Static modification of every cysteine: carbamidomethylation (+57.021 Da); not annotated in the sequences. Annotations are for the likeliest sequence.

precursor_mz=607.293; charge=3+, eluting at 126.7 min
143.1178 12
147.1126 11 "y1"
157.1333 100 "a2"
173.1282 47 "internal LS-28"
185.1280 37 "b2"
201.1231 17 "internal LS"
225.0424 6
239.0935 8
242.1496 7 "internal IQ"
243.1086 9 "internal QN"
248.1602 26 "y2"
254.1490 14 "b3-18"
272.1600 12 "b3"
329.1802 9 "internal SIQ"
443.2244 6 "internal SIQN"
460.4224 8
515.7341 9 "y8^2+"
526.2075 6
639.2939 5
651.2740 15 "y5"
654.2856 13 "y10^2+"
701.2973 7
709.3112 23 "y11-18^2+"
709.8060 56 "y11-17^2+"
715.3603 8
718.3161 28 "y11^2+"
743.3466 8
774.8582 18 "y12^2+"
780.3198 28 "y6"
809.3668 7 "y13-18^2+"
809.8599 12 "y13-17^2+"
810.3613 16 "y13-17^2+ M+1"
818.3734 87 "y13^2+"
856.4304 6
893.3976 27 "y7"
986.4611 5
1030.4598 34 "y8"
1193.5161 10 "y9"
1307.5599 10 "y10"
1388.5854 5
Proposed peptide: ALSIQNYHLECNETK
Confidence in the match: 0.99
Formula: C77H122N22O27S; Intensity explained: 89%; Backbone bonds with an ion: 11 of 14

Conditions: The sample derives from Homo sapiens. Conditions of this sample: strain: U2OS; material: whole cell lysate; method: SILAC (light vs heavy arginine), Q Exactive Top10 DDA. Fragmentation was carried out by HCD.